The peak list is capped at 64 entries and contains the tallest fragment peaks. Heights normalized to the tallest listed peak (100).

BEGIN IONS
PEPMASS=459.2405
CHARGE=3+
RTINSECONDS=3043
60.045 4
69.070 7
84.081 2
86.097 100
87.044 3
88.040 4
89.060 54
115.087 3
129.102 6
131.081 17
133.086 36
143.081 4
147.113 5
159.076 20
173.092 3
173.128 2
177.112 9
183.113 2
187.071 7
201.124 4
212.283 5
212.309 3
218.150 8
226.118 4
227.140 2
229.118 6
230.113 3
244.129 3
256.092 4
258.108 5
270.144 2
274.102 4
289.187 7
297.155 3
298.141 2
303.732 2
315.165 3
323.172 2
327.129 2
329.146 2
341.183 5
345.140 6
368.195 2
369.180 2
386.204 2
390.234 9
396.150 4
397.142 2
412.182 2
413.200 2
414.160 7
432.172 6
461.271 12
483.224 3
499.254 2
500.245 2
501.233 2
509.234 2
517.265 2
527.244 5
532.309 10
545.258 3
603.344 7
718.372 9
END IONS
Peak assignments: {"a1+": 60.045, "K-NH3 immonium": 84.081, "L/I immonium": 86.097, "D immonium": 88.040, "internal AA-CO": 115.087, "y1-H2O+": 129.102, "a2+": 131.081, "internal AA": 143.081, "y1+": 147.113, "b2+": 159.076, "internal AT": 173.092, "internal AD": 187.071, "y2-NH3+": 201.124, "y2+": 218.150, "internal AAT-H2O": 226.118, "internal ID": 229.118, "b3+": 230.113, "internal AAT": 244.129, "internal ADS-H2O": 256.092, "internal AAD": 258.108, "internal ADS": 274.102, "y3+": 289.187, "internal AAAT": 315.165, "b4-H2O+": 327.129, "internal DAAA": 329.146, "b4+": 345.140, "y4+": 390.234, "b5-H2O+": 414.160, "b5+": 432.172, "y5+": 461.271, "a6+": 517.265, "b6-H2O+": 527.244, "y6+": 532.309, "b6+": 545.258, "y7+": 603.344, "y8+": 718.372}
Candidates:
#1 SAADSIIDAAATAAK, near certain, 99%
PTMs: none
Molecular formula: C57H98N16O23
Precursor mass error: +0.4 ppm
Explained intensity: 65%
Bonds covered: 13 of 14
Protein's organism: Fructobacillus tropaeoli
Measured neutral mass: 1374.700 Da

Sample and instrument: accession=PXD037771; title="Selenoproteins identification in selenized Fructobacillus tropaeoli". Sample source (organism): Fructobacillus tropaeoli. Conditions of this sample: strain: CRL 2034; material: cell-free extract; medium: MRSf; time: 24 h growth; extract: size-exclusion chromatography selenium peak fraction, trypsin digest. Proteins were cut into peptides with trypsin. The peptide ions were fragmented by HCD; the mass spectrometer was Q Exactive HF.